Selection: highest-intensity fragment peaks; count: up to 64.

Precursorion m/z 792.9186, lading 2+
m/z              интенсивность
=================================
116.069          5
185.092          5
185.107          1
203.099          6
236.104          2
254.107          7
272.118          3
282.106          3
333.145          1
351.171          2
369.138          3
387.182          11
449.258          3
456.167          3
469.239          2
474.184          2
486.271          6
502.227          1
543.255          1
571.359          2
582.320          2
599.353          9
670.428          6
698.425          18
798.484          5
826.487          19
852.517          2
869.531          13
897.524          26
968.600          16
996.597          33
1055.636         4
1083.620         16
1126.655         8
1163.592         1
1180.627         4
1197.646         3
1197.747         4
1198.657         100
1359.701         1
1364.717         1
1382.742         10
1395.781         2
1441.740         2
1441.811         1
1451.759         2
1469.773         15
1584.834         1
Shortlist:
* RLSELVQAVSDPSSP (prob. 99%)
Mods: none
Bonds covered: 10 of 14
From protein: Tripeptidyl-peptidase 1 (TPP1, O14773)
Residues: 60-74
Taxon: Homo sapiens
Observed mass: 1583.823 Da
Residues the ladder does not order: R1-E4, P12-S13
Annotated peaks: 116.069 [y1], 185.092 [y2-18], 203.099 [y2], 272.118 [y3-18], 387.182 [y4], 449.258 [b8^2], 469.239 [b4-17], 486.271 [b4], 502.227 [y5], 571.359 [a5], 582.320 [b5-17], 599.353 [b5], 670.428 [a6], 698.425 [b6], 798.484 [a7], 826.487 [b7], 869.531 [a8], 897.524 [b8], 968.600 [a9], 996.597 [b9], 1055.636 [a10], 1083.620 [b10], 1180.627 [b11-18], 1198.657 [b11], 1364.717 [b13-18], 1382.742 [b13], 1451.759 [b14-18], 1469.773 [b14], 1584.834 [parent]

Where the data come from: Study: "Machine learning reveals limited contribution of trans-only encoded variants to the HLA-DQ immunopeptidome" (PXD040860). Sampled organism(s): Homo sapiens. Sample details: run type: fraction series; strain: IHW09060; material: HLA-homozygous B lymphoblastoid cells; medium: RPMI with 15% fetal bovine serum and sodium pyruvate; extract: HLA-DQ-bound peptides (SPVL3 antibody affinity eluate); fraction: RP-HPLC fraction 21. Which protease was used? None; the peptides were measured undigested. Note that the instrument was TripleTOF 5600.